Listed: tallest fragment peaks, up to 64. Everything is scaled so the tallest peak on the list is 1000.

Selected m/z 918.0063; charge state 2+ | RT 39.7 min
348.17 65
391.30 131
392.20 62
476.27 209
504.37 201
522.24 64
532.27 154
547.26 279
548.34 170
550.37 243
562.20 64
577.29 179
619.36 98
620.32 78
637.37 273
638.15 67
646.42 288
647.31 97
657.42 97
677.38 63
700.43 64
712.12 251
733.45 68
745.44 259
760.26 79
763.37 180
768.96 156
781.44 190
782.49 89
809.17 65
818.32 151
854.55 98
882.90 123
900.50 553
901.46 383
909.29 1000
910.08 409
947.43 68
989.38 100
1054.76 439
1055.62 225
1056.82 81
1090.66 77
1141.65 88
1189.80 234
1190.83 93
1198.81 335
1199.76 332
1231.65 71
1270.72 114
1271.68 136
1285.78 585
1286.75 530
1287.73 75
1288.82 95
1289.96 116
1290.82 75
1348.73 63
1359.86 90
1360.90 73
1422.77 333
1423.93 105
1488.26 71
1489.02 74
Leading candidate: EAVLHSGSPVLVVAGAGSGK
Match probability: 99%
Modified residues: none | Molecular formula: C80H135N23O26 | Mass error: +1.7 ppm | Cleavages seen: 11 of 19 | Order not fixed by the main ion series: E1-A2, V3-L4, P9-L11, G15-A16, G17-K20
Ion assignments:
348.17	y4
476.27	y6
547.26	y7
646.42	y8
745.44	y9
1054.76	y12
1141.65	y13
1198.81	y14
1285.78	y15
1422.77	y16
712.12	y16 2+
818.32	y18 2+
550.37	b5
637.37	b6
781.44	b8
1090.66	b11
1189.80	b12
1288.82	b13
1359.86	b14
809.17	y18-H2O 2+
532.27	b5-H2O
619.36	b6-H2O
677.38	b7-NH3
763.37	b8-H2O
1270.72	b13-H2O
522.24	a5
909.29	prec-H2O 2+
647.31	y8 13C
782.49	b8 13C
1055.62	y12 13C
1190.83	b12 13C
1286.75	y15 13C
1360.90	b14 13C
1423.93	y16 13C

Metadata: Sampled organism(s): Cutibacterium granulosum DSM 20700. Digestion: trypsin. The measurements used Orbitrap Fusion Lumos as the mass spectrometer and CID for fragmentation. Fragment m/z values are accurate only to about 0.5.